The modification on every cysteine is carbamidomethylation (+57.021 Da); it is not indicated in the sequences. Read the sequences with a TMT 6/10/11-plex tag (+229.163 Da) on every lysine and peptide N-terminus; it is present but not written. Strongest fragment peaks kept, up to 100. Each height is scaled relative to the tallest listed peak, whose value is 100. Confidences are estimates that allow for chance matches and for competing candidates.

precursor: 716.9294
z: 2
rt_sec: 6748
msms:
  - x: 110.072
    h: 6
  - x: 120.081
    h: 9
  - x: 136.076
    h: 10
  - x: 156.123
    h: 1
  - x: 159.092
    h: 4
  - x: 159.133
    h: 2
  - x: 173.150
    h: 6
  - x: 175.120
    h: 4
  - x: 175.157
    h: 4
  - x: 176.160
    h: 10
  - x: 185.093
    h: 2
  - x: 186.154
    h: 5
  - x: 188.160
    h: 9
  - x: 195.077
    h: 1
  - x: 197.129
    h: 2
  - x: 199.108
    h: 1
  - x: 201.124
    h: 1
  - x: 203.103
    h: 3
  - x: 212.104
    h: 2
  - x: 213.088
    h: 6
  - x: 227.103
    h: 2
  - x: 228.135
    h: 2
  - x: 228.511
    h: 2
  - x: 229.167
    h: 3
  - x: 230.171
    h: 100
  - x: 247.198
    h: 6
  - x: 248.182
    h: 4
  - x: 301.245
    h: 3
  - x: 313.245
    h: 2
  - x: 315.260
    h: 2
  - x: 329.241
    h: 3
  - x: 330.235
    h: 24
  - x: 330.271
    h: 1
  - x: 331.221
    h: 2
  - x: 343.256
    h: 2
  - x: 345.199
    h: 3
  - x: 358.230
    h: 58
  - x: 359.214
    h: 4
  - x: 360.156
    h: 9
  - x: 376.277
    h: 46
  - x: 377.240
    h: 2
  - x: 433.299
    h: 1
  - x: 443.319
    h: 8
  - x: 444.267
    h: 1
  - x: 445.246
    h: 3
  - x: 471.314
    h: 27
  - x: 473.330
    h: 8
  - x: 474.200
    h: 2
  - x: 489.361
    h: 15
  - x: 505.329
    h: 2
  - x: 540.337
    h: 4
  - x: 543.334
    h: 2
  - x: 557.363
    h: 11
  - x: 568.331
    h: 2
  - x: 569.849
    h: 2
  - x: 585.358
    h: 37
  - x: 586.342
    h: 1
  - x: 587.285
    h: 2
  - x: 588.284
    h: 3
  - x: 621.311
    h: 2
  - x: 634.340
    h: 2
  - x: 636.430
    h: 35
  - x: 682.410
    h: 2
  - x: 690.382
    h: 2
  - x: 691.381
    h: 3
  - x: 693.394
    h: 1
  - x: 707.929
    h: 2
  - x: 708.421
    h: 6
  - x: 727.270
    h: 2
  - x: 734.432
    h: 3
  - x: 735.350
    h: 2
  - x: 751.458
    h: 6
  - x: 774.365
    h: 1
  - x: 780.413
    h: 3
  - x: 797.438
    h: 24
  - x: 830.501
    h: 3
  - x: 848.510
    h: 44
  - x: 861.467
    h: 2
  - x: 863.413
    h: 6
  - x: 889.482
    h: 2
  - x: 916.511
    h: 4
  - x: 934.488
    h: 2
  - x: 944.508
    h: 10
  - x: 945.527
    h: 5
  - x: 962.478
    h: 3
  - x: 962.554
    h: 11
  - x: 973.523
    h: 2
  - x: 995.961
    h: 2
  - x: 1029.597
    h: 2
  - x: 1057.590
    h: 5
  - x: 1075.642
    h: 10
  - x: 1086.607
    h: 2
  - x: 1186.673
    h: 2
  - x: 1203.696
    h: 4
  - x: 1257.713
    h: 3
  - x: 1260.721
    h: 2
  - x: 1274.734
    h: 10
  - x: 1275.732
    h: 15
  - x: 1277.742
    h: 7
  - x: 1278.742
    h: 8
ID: QLNPDFIK (99%)
Precursor error: -3.4 ppm | Explained intensity: 70% | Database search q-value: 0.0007 | Protein match: Acetolactate synthase catalytic subunit, mitochondrial (ILV2, P07342) | Location: 600-607 | Species: Saccharomyces cerevisiae | Precursor neutral mass: 1431.844 Da | Specificity: one end was not made by the enzyme | Order not fixed by the main ion series: none
Marked peaks: 120.081 = F immonium, 185.093 = PD-28 internal, 212.104 = NP internal, 213.088 = PD internal, 228.135 = LN internal, 230.171 = cleaved tag, 330.235 = a1, 358.230 = b1, 360.156 = PDF internal, 376.277 = y1, 443.319 = a2, 471.314 = b2, 474.200 = NPDF internal, 489.361 = y2, 557.363 = a3, 568.331 = b3-17, 585.358 = b3, 636.430 = y3, 682.410 = b4, 707.929 = precursor-18^2, 708.421 = precursor-17^2, 734.432 = y4-17, 751.458 = y4, 780.413 = b5-17, 797.438 = b5, 830.501 = y5-18, 848.510 = y5, 916.511 = a6, 944.508 = b6, 945.527 = y6-17, 962.554 = y6, 1029.597 = a7, 1057.590 = b7, 1075.642 = y7

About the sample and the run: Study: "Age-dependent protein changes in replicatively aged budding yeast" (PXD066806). The biological source of the sample is Saccharomyces cerevisiae. The sample was digested using trypsin. Measured on Q Exactive.